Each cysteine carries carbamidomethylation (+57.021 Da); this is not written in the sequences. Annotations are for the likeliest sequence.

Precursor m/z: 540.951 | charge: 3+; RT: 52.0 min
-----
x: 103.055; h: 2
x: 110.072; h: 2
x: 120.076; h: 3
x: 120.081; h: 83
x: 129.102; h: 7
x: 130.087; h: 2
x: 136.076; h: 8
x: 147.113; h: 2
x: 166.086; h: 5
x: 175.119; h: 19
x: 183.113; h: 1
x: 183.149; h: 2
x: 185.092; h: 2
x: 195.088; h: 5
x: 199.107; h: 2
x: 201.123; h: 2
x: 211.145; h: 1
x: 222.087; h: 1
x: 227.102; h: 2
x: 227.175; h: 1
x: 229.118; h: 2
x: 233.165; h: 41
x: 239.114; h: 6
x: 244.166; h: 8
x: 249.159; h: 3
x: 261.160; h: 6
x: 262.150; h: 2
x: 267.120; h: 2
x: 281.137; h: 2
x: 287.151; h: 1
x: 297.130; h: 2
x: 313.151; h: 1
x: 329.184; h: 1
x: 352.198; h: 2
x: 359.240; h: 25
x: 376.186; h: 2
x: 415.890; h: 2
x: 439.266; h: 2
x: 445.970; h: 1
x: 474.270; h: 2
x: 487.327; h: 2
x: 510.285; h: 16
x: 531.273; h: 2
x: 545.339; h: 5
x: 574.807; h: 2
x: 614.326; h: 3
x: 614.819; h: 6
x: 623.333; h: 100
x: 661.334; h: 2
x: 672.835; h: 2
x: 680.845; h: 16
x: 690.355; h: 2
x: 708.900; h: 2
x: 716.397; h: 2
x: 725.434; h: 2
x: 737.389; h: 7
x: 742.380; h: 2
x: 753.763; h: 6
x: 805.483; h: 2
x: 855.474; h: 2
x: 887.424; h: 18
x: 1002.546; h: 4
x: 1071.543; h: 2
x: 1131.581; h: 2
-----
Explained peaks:
| m/z | ion |
|---|---|
| 175.12 | y1 |
| 359.24 | y3 |
| 474.27 | y4 |
| 716.40 | y6 |
| 510.29 | y8++ |
| 574.81 | y9++ |
| 623.33 | y10++ |
| 415.89 | y10+++ |
| 680.85 | y11++ |
| 737.39 | y12++ |
| 261.16 | b2 |
| 376.19 | b3 |
| 855.47 | y7-NH3 |
| 1002.55 | y8-NH3 |
| 1131.58 | y9-NH3 |
| 614.33 | y10-H2O++ |
| 614.82 | y10-NH3++ |
| 233.17 | a2 |
| 199.11 | internal PE-CO |
| 201.12 | internal LD-CO |
| 227.10 | internal PE |
| 229.12 | internal LD |
| 120.08 | Imm-F |
Leading candidate: FLDPEFRELDLAR
P(correct): 0.99
Modifications: none
Theoretical neutral mass: 1619.8308 Da
Intensity explained: 73%
Bond coverage: 9 of 12
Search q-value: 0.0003
From protein: Zinc finger protein 318 (ZNF318, Q5VUA4)
Measured neutral mass: 1619.831 Da
Stretches of unproven order: F6-R7, E8-L9, L11-A12

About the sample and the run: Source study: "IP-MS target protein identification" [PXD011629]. The sample: material: SDS-PAGE gel band of immunoprecipitate; treatment: immunoprecipitation with monoclonal antibody; extract: antibody pull-down, in-gel digest. The digesting enzyme was trypsin. Ion dissociation was performed by HCD.